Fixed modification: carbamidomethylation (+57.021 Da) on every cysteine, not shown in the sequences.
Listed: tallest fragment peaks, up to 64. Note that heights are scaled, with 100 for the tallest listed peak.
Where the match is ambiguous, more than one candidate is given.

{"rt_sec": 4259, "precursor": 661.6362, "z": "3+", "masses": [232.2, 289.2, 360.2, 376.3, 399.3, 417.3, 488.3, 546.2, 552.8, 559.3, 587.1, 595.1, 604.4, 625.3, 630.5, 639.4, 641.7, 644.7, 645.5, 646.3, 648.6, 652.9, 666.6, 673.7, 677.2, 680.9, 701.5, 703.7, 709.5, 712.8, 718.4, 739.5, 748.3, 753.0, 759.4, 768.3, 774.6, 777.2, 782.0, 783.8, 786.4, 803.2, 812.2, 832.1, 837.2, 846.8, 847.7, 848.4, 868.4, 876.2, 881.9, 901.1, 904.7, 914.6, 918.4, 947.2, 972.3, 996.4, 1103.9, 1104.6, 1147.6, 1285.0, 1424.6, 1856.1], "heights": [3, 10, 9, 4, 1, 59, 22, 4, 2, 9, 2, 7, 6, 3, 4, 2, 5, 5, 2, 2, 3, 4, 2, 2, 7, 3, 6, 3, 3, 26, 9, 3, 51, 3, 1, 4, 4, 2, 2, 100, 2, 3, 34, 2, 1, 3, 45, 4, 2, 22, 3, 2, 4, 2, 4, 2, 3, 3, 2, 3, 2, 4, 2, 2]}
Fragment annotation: y2 +GR at 232.2, y3 +G at 289.2, y4 +A at 360.2, y5 +G at 417.3, y6 +A at 488.3, y7 +A at 559.3, y8 +A at 630.5, y9 +A at 701.5, y22^2+ at 881.9, b6 at 595.1, b9 +SGE at 868.4, b11 +GA at 996.4, b15^2+ at 641.7, b17 +AA at 1424.6, b17^2+ at 712.8, b18^2+ +A at 748.3, b19^2+ +A at 783.8, b20^2+ +G at 812.2, b21^2+ +A at 847.7, b22^2+ +G at 876.2
Candidates, best first:
- GYGPGYSGEGASGAAAAAAGAGGR (prob. 99%)
Theoretical neutral mass: 1981.8878 Da
Intensity explained: 76%
Backbone bonds with an ion: 12 of 23
Species: Nephila pilipes

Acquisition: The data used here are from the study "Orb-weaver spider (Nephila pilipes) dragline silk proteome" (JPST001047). The sample was prepared from Nephila pilipes. Sample details: material: dragline silk. The peptides result from digestion with trypsin. Measurements were performed with LTQ Orbitrap as the instrument. The fragment scans are low resolution (about ±0.5 m/z).